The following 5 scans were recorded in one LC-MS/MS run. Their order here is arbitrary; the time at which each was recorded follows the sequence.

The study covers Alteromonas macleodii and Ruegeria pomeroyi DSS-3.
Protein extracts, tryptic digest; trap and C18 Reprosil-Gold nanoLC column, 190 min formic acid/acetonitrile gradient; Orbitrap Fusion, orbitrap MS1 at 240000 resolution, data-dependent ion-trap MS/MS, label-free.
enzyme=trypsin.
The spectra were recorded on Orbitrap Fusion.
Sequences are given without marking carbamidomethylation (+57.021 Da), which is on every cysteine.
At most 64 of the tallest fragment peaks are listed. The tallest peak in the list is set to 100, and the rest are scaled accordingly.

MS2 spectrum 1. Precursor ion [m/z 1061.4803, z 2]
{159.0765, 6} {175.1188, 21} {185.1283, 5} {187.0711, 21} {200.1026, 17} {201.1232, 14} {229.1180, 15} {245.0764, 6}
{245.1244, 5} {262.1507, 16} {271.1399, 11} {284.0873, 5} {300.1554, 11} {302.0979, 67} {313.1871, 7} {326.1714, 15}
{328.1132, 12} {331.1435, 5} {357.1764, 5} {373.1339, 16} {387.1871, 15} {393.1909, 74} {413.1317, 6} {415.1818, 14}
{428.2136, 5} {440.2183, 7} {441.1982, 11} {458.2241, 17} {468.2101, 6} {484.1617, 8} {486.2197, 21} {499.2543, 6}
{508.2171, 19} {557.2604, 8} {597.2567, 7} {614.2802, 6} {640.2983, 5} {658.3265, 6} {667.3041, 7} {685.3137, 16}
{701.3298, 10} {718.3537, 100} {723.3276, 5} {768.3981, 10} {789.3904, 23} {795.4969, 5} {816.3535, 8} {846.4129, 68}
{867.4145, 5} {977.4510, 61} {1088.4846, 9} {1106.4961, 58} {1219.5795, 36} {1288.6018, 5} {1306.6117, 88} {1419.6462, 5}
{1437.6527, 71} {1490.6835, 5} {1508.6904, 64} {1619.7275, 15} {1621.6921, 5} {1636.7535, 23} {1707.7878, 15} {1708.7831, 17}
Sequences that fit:
#1 GEDLAQAMSLEMGAPIDMSR (almost certain, 99%)
Peak annotations:
{159.0765, 6} [a2] {175.1188, 21} [y1] {185.1283, 5} [int LA] {187.0711, 21} [b2] {200.1026, 17} [int AQ] {201.1232, 14} [int SL] {229.1180, 15} [int DL] {245.0764, 6} [int ED]
{245.1244, 5} [y2-NH3] {262.1507, 16} [y2] {271.1399, 11} [int AQA] {284.0873, 5} [b3-H2O] {300.1554, 11} [int DLA] {302.0979, 67} [b3] {313.1871, 7} [int LAQ] {326.1714, 15} [int PID]
{328.1132, 12} [unknown] {331.1435, 5} [int QAM] {357.1764, 5} [unknown] {373.1339, 16} [unknown] {387.1871, 15} [a4] {393.1909, 74} [y3] {413.1317, 6} [unknown] {415.1818, 14} [b4]
{428.2136, 5} [int DLAQ] {440.2183, 7} [unknown] {441.1982, 11} [unknown] {458.2241, 17} [a5] {468.2101, 6} [b5-H2O] {484.1617, 8} [unknown] {486.2197, 21} [b5] {499.2543, 6} [unknown]
{508.2171, 19} [y4] {557.2604, 8} [unknown] {597.2567, 7} [b6-NH3] {614.2802, 6} [b6] {640.2983, 5} [unknown] {658.3265, 6} [unknown] {667.3041, 7} [b7-H2O] {685.3137, 16} [b7]
{701.3298, 10} [y6-NH3] {718.3537, 100} [y6] {723.3276, 5} [unknown] {768.3981, 10} [unknown] {789.3904, 23} [y7] {795.4969, 5} [unknown] {816.3535, 8} [b8] {846.4129, 68} [y8]
{867.4145, 5} [unknown] {977.4510, 61} [y9] {1088.4846, 9} [y10-H2O] {1106.4961, 58} [y10] {1219.5795, 36} [y11] {1288.6018, 5} [y12-H2O] {1306.6117, 88} [y12] {1419.6462, 5} [y13-H2O]
{1437.6527, 71} [y13] {1490.6835, 5} [y14-H2O] {1508.6904, 64} [y14] {1619.7275, 15} [y15-NH3] {1621.6921, 5} [unknown] {1636.7535, 23} [y15] {1707.7878, 15} [y16] {1708.7831, 17} [y16 M+1]
Elution time: 119.4 minutes

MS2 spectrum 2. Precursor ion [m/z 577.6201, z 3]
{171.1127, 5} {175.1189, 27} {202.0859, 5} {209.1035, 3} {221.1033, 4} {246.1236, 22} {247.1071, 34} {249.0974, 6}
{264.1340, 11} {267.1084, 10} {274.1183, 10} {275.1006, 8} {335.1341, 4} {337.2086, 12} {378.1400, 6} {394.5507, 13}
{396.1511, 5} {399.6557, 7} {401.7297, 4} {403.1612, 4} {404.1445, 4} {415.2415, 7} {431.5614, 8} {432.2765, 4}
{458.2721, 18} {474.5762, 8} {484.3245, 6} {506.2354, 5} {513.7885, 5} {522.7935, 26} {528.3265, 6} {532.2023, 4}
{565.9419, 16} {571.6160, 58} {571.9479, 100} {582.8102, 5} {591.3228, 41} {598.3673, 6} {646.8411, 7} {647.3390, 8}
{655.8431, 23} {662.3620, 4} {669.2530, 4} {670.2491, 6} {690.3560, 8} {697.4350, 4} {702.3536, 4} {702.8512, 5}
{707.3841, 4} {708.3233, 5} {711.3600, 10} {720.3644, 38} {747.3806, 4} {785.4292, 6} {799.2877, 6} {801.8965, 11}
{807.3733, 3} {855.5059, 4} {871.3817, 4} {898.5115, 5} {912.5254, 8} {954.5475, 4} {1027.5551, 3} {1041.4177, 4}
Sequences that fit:
#1 QYEEHELEQITRR (almost certain, 99%)
Peak annotations:
{171.1127, 5} [unknown] {175.1189, 27} [y1] {202.0859, 5} [unknown] {209.1035, 3} [unknown] {221.1033, 4} [unknown] {246.1236, 22} [unknown] {247.1071, 34} [unknown] {249.0974, 6} [int EH-H2O]
{264.1340, 11} [a2] {267.1084, 10} [int EH] {274.1183, 10} [b2-H2O] {275.1006, 8} [b2-NH3] {335.1341, 4} [b5-H2O^2] {337.2086, 12} [y5^2] {378.1400, 6} [int EEH-H2O] {394.5507, 13} [unknown]
{396.1511, 5} [int EEH] {399.6557, 7} [b6-H2O^2] {401.7297, 4} [y6^2] {403.1612, 4} [b3-H2O] {404.1445, 4} [b3-NH3] {415.2415, 7} [y3-NH3] {431.5614, 8} [unknown] {432.2765, 4} [unknown]
{458.2721, 18} [y7^2] {474.5762, 8} [unknown] {484.3245, 6} [unknown] {506.2354, 5} [unknown] {513.7885, 5} [y8-H2O^2] {522.7935, 26} [y8^2] {528.3265, 6} [y4-NH3] {532.2023, 4} [b4-H2O]
{565.9419, 16} [unknown] {571.6160, 58} [parent-H2O^3] {571.9479, 100} [parent-NH3^3] {582.8102, 5} [y9-NH3^2] {591.3228, 41} [y9^2] {598.3673, 6} [unknown] {646.8411, 7} [y10-H2O^2] {647.3390, 8} [y10-H2O^2 M+1]
{655.8431, 23} [y10^2] {662.3620, 4} [unknown] {669.2530, 4} [unknown] {670.2491, 6} [b5-NH3] {690.3560, 8} [unknown] {697.4350, 4} [unknown] {702.3536, 4} [unknown] {702.8512, 5} [unknown]
{707.3841, 4} [unknown] {708.3233, 5} [unknown] {711.3600, 10} [y11-H2O^2] {720.3644, 38} [y11^2] {747.3806, 4} [unknown] {785.4292, 6} [y6-NH3] {799.2877, 6} [b6-NH3] {801.8965, 11} [y12^2]
{807.3733, 3} [unknown] {855.5059, 4} [unknown] {871.3817, 4} [unknown] {898.5115, 5} [y7-NH3] {912.5254, 8} [unknown] {954.5475, 4} [unknown] {1027.5551, 3} [y8-NH3] {1041.4177, 4} [b8-NH3]
Elution time: 62.1 minutes

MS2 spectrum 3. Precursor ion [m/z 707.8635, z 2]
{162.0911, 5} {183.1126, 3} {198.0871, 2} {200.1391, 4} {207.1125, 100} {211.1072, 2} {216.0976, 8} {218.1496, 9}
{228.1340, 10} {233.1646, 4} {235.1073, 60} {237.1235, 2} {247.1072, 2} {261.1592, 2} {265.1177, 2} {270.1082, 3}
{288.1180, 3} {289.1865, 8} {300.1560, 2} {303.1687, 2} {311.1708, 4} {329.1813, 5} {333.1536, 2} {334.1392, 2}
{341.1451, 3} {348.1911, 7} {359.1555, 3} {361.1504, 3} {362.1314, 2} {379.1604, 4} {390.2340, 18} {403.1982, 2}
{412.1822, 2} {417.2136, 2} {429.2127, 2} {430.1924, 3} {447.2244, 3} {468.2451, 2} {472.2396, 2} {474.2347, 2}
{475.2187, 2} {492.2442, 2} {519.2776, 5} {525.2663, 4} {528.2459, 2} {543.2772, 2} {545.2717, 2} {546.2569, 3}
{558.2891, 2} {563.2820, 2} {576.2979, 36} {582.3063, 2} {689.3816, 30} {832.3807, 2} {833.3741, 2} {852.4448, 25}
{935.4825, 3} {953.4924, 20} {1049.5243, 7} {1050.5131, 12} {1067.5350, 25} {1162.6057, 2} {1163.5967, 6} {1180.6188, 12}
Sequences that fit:
#1 SFLNTYLGETAAK (almost certain, 99%)
Peak annotations:
{162.0911, 5} [unknown] {183.1126, 3} [unknown] {198.0871, 2} [int NT-H2O] {200.1391, 4} [y2-H2O] {207.1125, 100} [a2] {211.1072, 2} [unknown] {216.0976, 8} [int NT] {218.1496, 9} [y2]
{228.1340, 10} [int LN] {233.1646, 4} [int FL-CO] {235.1073, 60} [b2] {237.1235, 2} [int TY-CO] {247.1072, 2} [int TY-H2O] {261.1592, 2} [int FL] {265.1177, 2} [int TY] {270.1082, 3} [int GET-H2O]
{288.1180, 3} [int GET] {289.1865, 8} [y3] {300.1560, 2} [int LGE] {303.1687, 2} [unknown] {311.1708, 4} [int LNT-H2O] {329.1813, 5} [int LNT] {333.1536, 2} [unknown] {334.1392, 2} [unknown]
{341.1451, 3} [unknown] {348.1911, 7} [b3] {359.1555, 3} [int GETA] {361.1504, 3} [int NTY-H2O] {362.1314, 2} [unknown] {379.1604, 4} [int NTY] {390.2340, 18} [y4] {403.1982, 2} [unknown]
{412.1822, 2} [unknown] {417.2136, 2} [unknown] {429.2127, 2} [unknown] {430.1924, 3} [unknown] {447.2244, 3} [unknown] {468.2451, 2} [y9-H2O^2] {472.2396, 2} [unknown] {474.2347, 2} [unknown]
{475.2187, 2} [unknown] {492.2442, 2} [int LNTY] {519.2776, 5} [y5] {525.2663, 4} [y10-H2O^2] {528.2459, 2} [unknown] {543.2772, 2} [unknown] {545.2717, 2} [b5-H2O] {546.2569, 3} [b5-NH3]
{558.2891, 2} [y6-H2O] {563.2820, 2} [b5] {576.2979, 36} [y6] {582.3063, 2} [unknown] {689.3816, 30} [y7] {832.3807, 2} [unknown] {833.3741, 2} [unknown] {852.4448, 25} [y8]
{935.4825, 3} [y9-H2O] {953.4924, 20} [y9] {1049.5243, 7} [y10-H2O] {1050.5131, 12} [y10-NH3] {1067.5350, 25} [y10] {1162.6057, 2} [y11-H2O] {1163.5967, 6} [y11-NH3] {1180.6188, 12} [y11]
Elution time: 96.7 minutes

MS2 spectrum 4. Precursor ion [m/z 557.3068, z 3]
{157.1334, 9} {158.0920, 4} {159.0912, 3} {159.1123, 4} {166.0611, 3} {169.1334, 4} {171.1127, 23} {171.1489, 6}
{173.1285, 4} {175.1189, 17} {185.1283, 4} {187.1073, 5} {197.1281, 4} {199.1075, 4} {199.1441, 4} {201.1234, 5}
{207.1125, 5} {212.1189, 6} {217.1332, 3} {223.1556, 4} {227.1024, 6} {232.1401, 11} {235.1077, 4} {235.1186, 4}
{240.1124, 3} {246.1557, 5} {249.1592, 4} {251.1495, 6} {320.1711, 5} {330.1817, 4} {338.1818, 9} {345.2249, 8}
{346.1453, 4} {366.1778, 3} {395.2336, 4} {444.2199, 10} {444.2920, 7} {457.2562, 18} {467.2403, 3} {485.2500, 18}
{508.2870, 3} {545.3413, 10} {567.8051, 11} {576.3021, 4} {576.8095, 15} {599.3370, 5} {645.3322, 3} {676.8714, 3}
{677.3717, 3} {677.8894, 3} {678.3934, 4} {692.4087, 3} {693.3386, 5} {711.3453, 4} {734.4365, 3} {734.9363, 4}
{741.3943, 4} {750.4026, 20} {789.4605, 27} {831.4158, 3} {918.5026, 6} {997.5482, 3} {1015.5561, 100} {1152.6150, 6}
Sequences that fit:
#1 AVFSIHPEPFTVVAR (almost certain, 99%)
Peak annotations:
{157.1334, 9} [unknown] {158.0920, 4} [y1-NH3] {159.0912, 3} [unknown] {159.1123, 4} [unknown] {166.0611, 3} [unknown] {169.1334, 4} [unknown] {171.1127, 23} [b2] {171.1489, 6} [int VV-CO]
{173.1285, 4} [int SI-CO] {175.1189, 17} [y1] {185.1283, 4} [unknown] {187.1073, 5} [unknown] {197.1281, 4} [unknown] {199.1075, 4} [int PE-CO] {199.1441, 4} [int VV] {201.1234, 5} [int SI]
{207.1125, 5} [int FS-CO] {212.1189, 6} [unknown] {217.1332, 3} [unknown] {223.1556, 4} [int IH-CO] {227.1024, 6} [int PE] {232.1401, 11} [unknown] {235.1077, 4} [int FS] {235.1186, 4} [int HP]
{240.1124, 3} [unknown] {246.1557, 5} [y2] {249.1592, 4} [unknown] {251.1495, 6} [int IH] {320.1711, 5} [int SIH-H2O] {330.1817, 4} [unknown] {338.1818, 9} [int SIH] {345.2249, 8} [y3]
{346.1453, 4} [unknown] {366.1778, 3} [unknown] {395.2336, 4} [y7^2] {444.2199, 10} [unknown] {444.2920, 7} [y4] {457.2562, 18} [unknown] {467.2403, 3} [unknown] {485.2500, 18} [int FSIH]
{508.2870, 3} [y9^2] {545.3413, 10} [y5] {567.8051, 11} [y10-H2O^2] {576.3021, 4} [unknown] {576.8095, 15} [y10^2] {599.3370, 5} [unknown] {645.3322, 3} [unknown] {676.8714, 3} [y12^2]
{677.3717, 3} [y12^2 M+1] {677.8894, 3} [unknown] {678.3934, 4} [unknown] {692.4087, 3} [y6] {693.3386, 5} [unknown] {711.3453, 4} [unknown] {734.4365, 3} [unknown] {734.9363, 4} [unknown]
{741.3943, 4} [y13-H2O^2] {750.4026, 20} [y13^2] {789.4605, 27} [y7] {831.4158, 3} [unknown] {918.5026, 6} [y8] {997.5482, 3} [y9-H2O] {1015.5561, 100} [y9] {1152.6150, 6} [y10]
Elution time: 97.6 minutes

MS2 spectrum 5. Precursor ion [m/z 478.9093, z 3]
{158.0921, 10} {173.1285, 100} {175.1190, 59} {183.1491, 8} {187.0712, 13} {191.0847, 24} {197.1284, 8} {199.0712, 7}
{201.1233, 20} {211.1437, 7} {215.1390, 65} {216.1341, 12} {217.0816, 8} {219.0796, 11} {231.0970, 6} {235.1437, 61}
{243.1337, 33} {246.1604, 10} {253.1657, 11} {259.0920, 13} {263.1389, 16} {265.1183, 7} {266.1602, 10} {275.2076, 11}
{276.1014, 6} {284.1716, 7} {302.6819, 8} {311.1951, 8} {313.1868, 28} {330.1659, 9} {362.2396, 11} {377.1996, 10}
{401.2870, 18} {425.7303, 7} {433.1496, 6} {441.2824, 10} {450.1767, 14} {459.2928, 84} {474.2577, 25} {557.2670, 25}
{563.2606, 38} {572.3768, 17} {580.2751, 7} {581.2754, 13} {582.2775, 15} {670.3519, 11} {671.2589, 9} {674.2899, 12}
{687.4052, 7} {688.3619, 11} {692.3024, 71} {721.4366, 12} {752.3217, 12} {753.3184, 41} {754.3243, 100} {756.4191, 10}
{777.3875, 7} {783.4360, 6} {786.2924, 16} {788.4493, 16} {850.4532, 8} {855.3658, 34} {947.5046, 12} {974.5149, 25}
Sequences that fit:
#1 LESMGETDIPSKK (almost certain, 99%)
Peak annotations:
{158.0921, 10} [unknown] {173.1285, 100} [unknown] {175.1190, 59} [unknown] {183.1491, 8} [unknown] {187.0712, 13} [unknown] {191.0847, 24} [unknown] {197.1284, 8} [unknown] {199.0712, 7} [unknown]
{201.1233, 20} [unknown] {211.1437, 7} [unknown] {215.1390, 65} [a2] {216.1341, 12} [unknown] {217.0816, 8} [unknown] {219.0796, 11} [unknown] {231.0970, 6} [unknown] {235.1437, 61} [unknown]
{243.1337, 33} [b2] {246.1604, 10} [unknown] {253.1657, 11} [unknown] {259.0920, 13} [unknown] {263.1389, 16} [unknown] {265.1183, 7} [unknown] {266.1602, 10} [unknown] {275.2076, 11} [y2]
{276.1014, 6} [int SMG] {284.1716, 7} [unknown] {302.6819, 8} [unknown] {311.1951, 8} [unknown] {313.1868, 28} [int PSK] {330.1659, 9} [b3] {362.2396, 11} [y3] {377.1996, 10} [unknown]
{401.2870, 18} [unknown] {425.7303, 7} [unknown] {433.1496, 6} [unknown] {441.2824, 10} [y4-H2O] {450.1767, 14} [unknown] {459.2928, 84} [y4] {474.2577, 25} [unknown] {557.2670, 25} [unknown]
{563.2606, 38} [unknown] {572.3768, 17} [y5] {580.2751, 7} [unknown] {581.2754, 13} [unknown] {582.2775, 15} [unknown] {670.3519, 11} [unknown] {671.2589, 9} [unknown] {674.2899, 12} [unknown]
{687.4052, 7} [y6] {688.3619, 11} [unknown] {692.3024, 71} [unknown] {721.4366, 12} [unknown] {752.3217, 12} [unknown] {753.3184, 41} [unknown] {754.3243, 100} [unknown] {756.4191, 10} [unknown]
{777.3875, 7} [unknown] {783.4360, 6} [unknown] {786.2924, 16} [unknown] {788.4493, 16} [y7] {850.4532, 8} [unknown] {855.3658, 34} [unknown] {947.5046, 12} [unknown] {974.5149, 25} [y9]
Further peaks fit a co-eluting peptide: LRDGDLLR [z=2] - y1 175.1190, y3 401.2870, b5 557.2670, b6 670.3519, y6 688.3619, b7 783.4360
Elution time: 49.6 minutes